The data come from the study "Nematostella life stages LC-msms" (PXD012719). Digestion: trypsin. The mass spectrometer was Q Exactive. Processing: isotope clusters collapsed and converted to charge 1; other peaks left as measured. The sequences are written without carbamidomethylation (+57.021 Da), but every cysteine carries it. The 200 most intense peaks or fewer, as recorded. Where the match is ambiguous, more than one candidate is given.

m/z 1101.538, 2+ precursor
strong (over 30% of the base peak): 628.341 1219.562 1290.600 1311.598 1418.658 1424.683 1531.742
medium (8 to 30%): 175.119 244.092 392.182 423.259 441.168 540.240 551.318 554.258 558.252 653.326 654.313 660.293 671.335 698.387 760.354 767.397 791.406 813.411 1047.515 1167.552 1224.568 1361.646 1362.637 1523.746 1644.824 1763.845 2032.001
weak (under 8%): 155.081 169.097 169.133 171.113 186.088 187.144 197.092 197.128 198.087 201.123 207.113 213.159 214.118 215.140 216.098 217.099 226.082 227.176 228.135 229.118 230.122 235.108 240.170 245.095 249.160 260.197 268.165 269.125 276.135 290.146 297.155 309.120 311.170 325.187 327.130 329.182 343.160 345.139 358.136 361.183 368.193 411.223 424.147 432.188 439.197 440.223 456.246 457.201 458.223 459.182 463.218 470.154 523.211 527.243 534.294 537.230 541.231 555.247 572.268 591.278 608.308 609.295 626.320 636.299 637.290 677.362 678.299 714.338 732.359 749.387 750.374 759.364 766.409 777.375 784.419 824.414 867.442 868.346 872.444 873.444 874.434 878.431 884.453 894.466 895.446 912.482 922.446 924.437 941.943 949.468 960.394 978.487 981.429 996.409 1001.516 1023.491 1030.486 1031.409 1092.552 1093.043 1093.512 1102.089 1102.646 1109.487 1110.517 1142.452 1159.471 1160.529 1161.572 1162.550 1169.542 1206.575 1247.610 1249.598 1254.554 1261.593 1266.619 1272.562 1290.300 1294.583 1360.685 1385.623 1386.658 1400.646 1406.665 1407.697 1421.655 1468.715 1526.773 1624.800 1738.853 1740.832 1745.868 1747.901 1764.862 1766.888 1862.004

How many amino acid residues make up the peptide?
Number of residues: 20.

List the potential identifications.
VNENTIIGAAGDYADFQYIK
Estimated confidence: confident
Also possible: nothing close

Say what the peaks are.
internal IG at 171.113, internal TI-CO at 187.144, b2-NH3 at 197.092, internal TI-H2O at 197.128, internal NT-H2O at 198.087, internal YA-CO at 207.113, b2 at 214.118, internal TI at 215.140, internal NT at 216.098, internal NT 13C at 217.099, internal NE-H2O at 226.082, internal II at 227.176, internal YA at 235.108, internal NE at 244.092, internal NE 13C at 245.095, y2 at 260.197, internal FQ at 276.135, internal NTI-H2O at 311.170, internal ENT-H2O at 327.130, internal NTI at 329.182, b3 at 343.160, internal ENT at 345.139, internal NEN at 358.136, y3 at 423.259, b4-H2O at 439.197, b4 at 457.201, internal ENTI at 458.223, internal NENT at 459.182, y4-NH3 at 534.294, b5-H2O at 540.240, b5-NH3 at 541.231, y4 at 551.318, b5 at 558.252, y11-NH3++ at 637.290, b6-H2O at 653.326, b6-NH3 at 654.313, b6 at 671.335, y5 at 698.387, b7-H2O at 766.409, b7-NH3 at 767.397, b7 at 784.419, y6 at 813.411, b8-NH3 at 824.414, y16++ at 873.444, y7 at 884.453, b9-H2O at 894.466, b9-NH3 at 895.446, b9 at 912.482, y8-NH3 at 1030.486, y8 at 1047.515, y9 at 1162.550, y10 at 1219.562, y11 at 1290.600, y12 at 1361.646, y13-H2O at 1400.646, y13 at 1418.658, y14 at 1531.742, y15 at 1644.824, y16 at 1745.868

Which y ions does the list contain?
y2, y3, y4, y5, y6, y7, y8, y9, y10, y11, y12, y13, y14, y15 and y16.